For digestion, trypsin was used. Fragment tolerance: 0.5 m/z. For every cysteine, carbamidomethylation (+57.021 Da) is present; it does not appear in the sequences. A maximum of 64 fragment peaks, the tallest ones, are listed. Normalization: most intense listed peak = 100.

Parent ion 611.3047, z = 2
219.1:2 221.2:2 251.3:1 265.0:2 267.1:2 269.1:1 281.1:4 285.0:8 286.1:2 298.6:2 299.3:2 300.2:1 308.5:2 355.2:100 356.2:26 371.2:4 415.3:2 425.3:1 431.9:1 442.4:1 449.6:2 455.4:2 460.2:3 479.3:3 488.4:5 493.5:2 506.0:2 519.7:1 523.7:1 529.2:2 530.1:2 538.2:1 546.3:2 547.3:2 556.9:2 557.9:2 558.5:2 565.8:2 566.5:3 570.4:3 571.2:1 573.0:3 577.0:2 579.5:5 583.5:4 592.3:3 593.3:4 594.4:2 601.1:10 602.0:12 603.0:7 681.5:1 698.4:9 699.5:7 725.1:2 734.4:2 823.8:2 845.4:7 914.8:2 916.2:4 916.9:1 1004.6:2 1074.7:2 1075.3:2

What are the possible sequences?
M(ox)ASAM(ox)PLNQVK
Confidence: 0.99

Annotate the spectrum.
y4 488.4 | y5 +L 601.1 | y6 +P 698.4 | y7 +M(ox) 845.4 | b2 +M(ox)A 219.1 | b10 1075.3 | parent-H2O++ 602.0

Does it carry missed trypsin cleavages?
No, none.

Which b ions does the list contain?
b2 and b10.

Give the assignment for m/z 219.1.
The annotation at m/z 219.1 is b2, which stands for the first 2 residues (MA), charge 1+.